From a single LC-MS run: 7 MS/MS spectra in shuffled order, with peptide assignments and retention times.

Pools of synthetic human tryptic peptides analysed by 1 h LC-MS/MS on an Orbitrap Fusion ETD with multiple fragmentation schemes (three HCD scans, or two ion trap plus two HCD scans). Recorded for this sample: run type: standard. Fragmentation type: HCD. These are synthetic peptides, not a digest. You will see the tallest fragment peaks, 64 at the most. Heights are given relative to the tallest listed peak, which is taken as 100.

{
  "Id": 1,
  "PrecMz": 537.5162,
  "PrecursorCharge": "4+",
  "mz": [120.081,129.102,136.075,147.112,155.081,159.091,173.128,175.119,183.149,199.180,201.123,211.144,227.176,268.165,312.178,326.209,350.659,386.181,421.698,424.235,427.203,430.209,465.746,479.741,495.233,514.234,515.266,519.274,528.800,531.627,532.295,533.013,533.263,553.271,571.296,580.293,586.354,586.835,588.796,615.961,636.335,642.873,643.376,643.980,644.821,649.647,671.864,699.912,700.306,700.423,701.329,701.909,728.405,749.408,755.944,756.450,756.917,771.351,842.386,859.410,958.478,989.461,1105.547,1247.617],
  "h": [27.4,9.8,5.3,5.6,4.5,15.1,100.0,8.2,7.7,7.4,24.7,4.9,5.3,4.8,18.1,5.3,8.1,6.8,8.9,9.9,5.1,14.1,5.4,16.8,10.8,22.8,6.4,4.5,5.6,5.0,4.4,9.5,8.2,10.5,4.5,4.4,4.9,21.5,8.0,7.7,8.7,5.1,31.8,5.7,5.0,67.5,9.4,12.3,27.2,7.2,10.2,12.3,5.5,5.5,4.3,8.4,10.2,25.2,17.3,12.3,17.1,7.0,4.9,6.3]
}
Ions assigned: 120.081 [imm(F)], 159.091 [imm(W)], 173.128 [a2], 175.119 [y1], 201.123 [b2], 312.178 [y2], 350.659 [y5++], 386.181 [y6++], 421.698 [y7++], 427.203 [y3], 430.209 [y11+++], 465.746 [b8++], 495.233 [y8++], 514.234 [y4], 533.013 [prec-H2O++++], 533.263 [prec-NH3++++], 571.296 [b10-NH3++], 615.961 [y15+++], 644.821 [b11-NH3++], 649.647 [y16+++], 700.306 [y5], 771.351 [y6], 842.386 [y7], 989.461 [y8]
Peptide candidates:
1. SITC[Carbamidomethyl]QRIAEVFAAWSDHR - 0.99
Eluted at 47.4 min

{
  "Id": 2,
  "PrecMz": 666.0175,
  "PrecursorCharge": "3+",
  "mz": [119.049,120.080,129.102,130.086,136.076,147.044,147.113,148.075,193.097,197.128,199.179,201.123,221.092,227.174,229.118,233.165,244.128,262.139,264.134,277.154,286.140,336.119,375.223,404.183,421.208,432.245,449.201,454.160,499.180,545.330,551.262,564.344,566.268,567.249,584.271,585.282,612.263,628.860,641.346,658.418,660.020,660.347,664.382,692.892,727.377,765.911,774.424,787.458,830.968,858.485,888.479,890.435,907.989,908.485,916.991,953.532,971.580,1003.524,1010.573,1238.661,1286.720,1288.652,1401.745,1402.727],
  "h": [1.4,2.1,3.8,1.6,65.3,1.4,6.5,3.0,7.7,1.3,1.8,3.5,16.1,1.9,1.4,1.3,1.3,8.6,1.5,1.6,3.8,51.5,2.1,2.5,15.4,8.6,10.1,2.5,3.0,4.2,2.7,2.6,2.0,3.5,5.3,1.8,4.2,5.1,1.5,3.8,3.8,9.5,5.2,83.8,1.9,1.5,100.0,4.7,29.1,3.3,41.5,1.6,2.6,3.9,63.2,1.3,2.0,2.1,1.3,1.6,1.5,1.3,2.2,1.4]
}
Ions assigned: 129.102 [y1-H2O], 130.086 [y1-NH3], 136.076 [imm(Y)], 147.113 [y1], 193.097 [a2], 199.179 [internal-LL-CO], 201.123 [internal-DL-CO], 221.092 [b2], 227.174 [internal-LL], 229.118 [internal-DL], 244.128 [y2-H2O], 262.139 [y2], 277.154 [internal-LY], 286.140 [internal-GDL], 336.119 [b3], 375.223 [y3], 421.208 [a4], 432.245 [y4], 449.201 [b4], 545.330 [y5], 564.344 [y10++], 584.271 [a5], 612.263 [b5], 628.860 [y11++], 658.418 [y6], 660.020 [prec-H2O+++], 660.347 [prec-NH3+++], 664.382 [y12++], 692.892 [y13++], 765.911 [y14-NH3++], 774.424 [y14++], 787.458 [y7], 830.968 [y15++], 858.485 [y8], 888.479 [y16++], 907.989 [y17-H2O++], 908.485 [y17-NH3++], 916.991 [y17++], 971.580 [y9]
Peptide candidates:
1. YGDLYGAERIAELLGLDK - 0.99
Eluted at 58.6 min

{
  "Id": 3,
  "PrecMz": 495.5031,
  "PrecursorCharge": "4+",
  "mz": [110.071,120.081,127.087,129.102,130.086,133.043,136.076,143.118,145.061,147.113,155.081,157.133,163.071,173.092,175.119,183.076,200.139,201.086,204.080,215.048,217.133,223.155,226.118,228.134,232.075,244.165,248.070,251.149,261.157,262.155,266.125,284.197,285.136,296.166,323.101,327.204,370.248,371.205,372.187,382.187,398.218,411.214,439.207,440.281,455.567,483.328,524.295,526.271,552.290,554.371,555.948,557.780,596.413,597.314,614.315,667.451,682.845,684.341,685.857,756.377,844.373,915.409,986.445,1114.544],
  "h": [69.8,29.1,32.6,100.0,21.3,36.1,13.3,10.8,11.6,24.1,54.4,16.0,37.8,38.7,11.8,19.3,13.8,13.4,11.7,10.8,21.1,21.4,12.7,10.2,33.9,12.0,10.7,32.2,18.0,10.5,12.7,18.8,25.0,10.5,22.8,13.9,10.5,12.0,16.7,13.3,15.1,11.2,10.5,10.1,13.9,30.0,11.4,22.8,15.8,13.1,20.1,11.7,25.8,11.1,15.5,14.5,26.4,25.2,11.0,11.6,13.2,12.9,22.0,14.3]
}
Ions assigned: 110.071 [imm(H)], 120.081 [imm(F)], 129.102 [y1-H2O], 130.086 [y1-NH3], 133.043 [imm(C(cam))], 147.113 [y1], 173.092 [a2], 183.076 [b2-H2O], 201.086 [b2], 261.157 [y2], 371.205 [y3-H2O], 372.187 [y10+++], 382.187 [internal-PFH], 398.218 [internal-FHL], 439.207 [internal-GPFH], 455.567 [y12+++], 526.271 [y4], 555.948 [y15+++], 557.780 [y10++], 597.314 [y5], 614.315 [y11++], 682.845 [y12++], 684.341 [y6], 756.377 [y13++], 844.373 [y7], 915.409 [y8], 986.445 [y9], 1114.544 [y10]
Peptide candidates:
1. EALGPFHLKAAC[Carbamidomethyl]SAHQNK - 0.99
Eluted at 27.1 min

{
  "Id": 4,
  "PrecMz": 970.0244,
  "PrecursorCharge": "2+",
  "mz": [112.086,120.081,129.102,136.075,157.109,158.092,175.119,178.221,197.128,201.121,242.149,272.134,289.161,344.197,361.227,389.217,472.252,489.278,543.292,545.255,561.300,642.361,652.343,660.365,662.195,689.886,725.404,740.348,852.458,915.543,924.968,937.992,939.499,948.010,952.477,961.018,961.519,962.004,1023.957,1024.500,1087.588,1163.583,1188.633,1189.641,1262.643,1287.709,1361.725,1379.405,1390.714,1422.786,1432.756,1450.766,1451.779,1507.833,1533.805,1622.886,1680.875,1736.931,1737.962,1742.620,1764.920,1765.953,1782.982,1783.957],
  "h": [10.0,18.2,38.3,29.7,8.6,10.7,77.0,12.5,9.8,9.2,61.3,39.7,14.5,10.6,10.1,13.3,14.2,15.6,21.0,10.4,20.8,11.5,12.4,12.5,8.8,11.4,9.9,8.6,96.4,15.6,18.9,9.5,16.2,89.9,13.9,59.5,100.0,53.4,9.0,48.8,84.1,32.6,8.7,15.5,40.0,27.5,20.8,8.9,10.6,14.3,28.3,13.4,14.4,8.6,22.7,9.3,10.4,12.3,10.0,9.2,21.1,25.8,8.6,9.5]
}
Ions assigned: 112.086 [imm(R-NH3)], 120.081 [imm(F)], 136.075 [imm(Y)], 157.109 [y1-H2O], 158.092 [y1-NH3], 175.119 [y1], 201.121 [internal-TV], 242.149 [b3], 272.134 [y2-NH3], 289.161 [y2], 389.217 [b4], 472.252 [b5-H2O], 489.278 [y4], 543.292 [b6-H2O], 561.300 [b6], 642.361 [b7-H2O], 652.343 [y5], 660.365 [b7], 725.404 [y13++], 852.458 [y7], 915.543 [b9], 961.018 [prec-H2O++], 961.519 [prec-NH3++], 1024.500 [y9], 1087.588 [b11], 1163.583 [y10-NH3], 1188.633 [b12], 1262.643 [y11-NH3], 1287.709 [b13], 1361.725 [y12-NH3], 1432.756 [b14-H2O], 1450.766 [b14], 1451.779 [b14 isotope], 1533.805 [b15-H2O], 1680.875 [y15-NH3], 1736.931 [a17], 1764.920 [b17]
Peptide candidates:
1. GALFTAVVRGDTVYTVNR - 0.99
Eluted at 40.9 min

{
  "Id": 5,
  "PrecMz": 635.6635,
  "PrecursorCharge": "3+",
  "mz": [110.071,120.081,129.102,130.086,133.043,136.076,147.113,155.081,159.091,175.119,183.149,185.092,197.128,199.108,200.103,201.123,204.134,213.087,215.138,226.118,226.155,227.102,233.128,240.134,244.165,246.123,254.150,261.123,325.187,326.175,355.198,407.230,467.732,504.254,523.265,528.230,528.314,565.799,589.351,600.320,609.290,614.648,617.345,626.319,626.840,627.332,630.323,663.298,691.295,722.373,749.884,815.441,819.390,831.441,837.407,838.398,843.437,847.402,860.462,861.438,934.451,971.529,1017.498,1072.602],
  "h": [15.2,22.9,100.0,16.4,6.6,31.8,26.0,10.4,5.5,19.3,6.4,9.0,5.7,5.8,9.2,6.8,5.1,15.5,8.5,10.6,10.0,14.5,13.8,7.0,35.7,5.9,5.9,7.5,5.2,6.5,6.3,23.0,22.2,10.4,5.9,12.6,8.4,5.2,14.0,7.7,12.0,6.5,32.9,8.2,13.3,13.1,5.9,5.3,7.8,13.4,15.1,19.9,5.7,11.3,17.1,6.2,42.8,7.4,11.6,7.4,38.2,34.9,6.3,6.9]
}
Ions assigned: 129.102 [y1-H2O], 130.086 [y1-NH3], 136.076 [imm(Y)], 147.113 [y1], 185.092 [internal-PD-CO], 199.108 [internal-PE-CO], 201.123 [internal-SL], 213.087 [internal-PD], 226.155 [y2-H2O], 227.102 [internal-PE], 233.128 [a2], 244.165 [y2], 261.123 [b2], 355.198 [internal-PEK], 407.230 [y3], 467.732 [y8++], 504.254 [b4], 523.265 [y9-NH3++], 528.230 [internal-PDISD], 589.351 [a5], 600.320 [b5-NH3], 609.290 [y5], 617.345 [b5], 691.295 [internal-PDISDY], 722.373 [y6], 749.884 [b13++], 815.441 [a7], 819.390 [y7-H2O], 837.407 [y7], 843.437 [b7], 934.451 [y8], 971.529 [b8]
Peptide candidates:
1. PYRSLPEKPDISDYPK - 0.99
Eluted at 28.3 min

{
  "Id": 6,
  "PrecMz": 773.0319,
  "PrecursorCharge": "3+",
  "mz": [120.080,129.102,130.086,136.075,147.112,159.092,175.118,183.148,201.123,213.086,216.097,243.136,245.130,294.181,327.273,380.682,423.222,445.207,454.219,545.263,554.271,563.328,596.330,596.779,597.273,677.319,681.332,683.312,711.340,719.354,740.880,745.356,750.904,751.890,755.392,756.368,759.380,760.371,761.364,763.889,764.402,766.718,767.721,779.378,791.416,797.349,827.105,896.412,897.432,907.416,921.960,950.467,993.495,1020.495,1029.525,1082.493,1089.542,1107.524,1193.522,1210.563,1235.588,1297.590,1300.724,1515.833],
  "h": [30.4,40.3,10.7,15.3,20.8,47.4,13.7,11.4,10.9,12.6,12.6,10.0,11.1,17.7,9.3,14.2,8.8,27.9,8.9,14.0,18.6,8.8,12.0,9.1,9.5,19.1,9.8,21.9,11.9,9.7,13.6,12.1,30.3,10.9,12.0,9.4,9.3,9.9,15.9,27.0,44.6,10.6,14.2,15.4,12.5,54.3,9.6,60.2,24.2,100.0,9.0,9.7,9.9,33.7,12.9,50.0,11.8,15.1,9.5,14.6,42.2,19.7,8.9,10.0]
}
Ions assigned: 120.080 [imm(F)], 129.102 [y1-H2O], 130.086 [y1-NH3], 136.075 [imm(Y)], 147.112 [y1], 159.092 [imm(W)], 201.123 [internal-LS], 216.097 [internal-SQ], 243.136 [internal-EL], 294.181 [y2], 380.682 [b6-H2O++], 423.222 [y3], 445.207 [b7-H2O++], 454.219 [b7++], 545.263 [b9-H2O++], 554.271 [b9++], 596.779 [y9-H2O++], 597.273 [y9-NH3++], 677.319 [b5], 683.312 [y5], 711.340 [b11++], 760.371 [b6-H2O], 761.364 [y12-H2O++], 797.349 [y6], 896.412 [y7], 907.416 [b7], 1020.495 [b8], 1082.493 [y8], 1107.524 [b9], 1193.522 [y9-NH3], 1210.563 [y9], 1235.588 [b10], 1297.590 [y10]
Peptide candidates:
1. RDIYETELSQWVNMEEFK - 0.99
Eluted at 51.4 min

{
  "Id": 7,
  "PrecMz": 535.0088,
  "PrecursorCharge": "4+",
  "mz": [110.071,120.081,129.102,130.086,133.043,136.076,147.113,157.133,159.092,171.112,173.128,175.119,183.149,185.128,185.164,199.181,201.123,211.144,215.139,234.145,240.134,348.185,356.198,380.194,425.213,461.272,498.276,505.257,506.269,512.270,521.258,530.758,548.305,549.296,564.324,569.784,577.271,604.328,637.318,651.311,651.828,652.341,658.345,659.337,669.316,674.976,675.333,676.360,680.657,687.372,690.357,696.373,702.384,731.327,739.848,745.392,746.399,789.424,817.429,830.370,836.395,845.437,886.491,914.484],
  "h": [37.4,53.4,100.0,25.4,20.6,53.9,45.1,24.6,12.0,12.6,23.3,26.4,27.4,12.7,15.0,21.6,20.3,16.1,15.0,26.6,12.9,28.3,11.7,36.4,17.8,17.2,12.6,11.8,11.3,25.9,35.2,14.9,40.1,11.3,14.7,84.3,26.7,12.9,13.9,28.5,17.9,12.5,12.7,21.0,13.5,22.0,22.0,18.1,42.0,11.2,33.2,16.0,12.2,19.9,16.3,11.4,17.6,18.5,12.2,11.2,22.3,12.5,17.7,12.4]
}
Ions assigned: 110.071 [imm(H)], 120.081 [imm(F)], 129.102 [y1-H2O], 130.086 [y1-NH3], 133.043 [imm(C(cam))], 136.076 [imm(Y)], 147.113 [y1], 173.128 [internal-SL-CO], 201.123 [internal-SL], 234.145 [y2], 348.185 [y3], 380.194 [b10+++], 461.272 [y4], 512.270 [b9++], 530.758 [prec-NH3++++], 548.305 [y5], 569.784 [b10++], 651.311 [b11++], 658.345 [y6-H2O], 659.337 [y6-NH3], 676.360 [y6], 680.657 [y17+++], 731.327 [b12++], 830.370 [b14-NH3++], 836.395 [y7], 886.491 [b8]
Peptide candidates:
1. PSLRLFGDHDYC[Carbamidomethyl]QSINSK - 0.99
Eluted at 34.3 min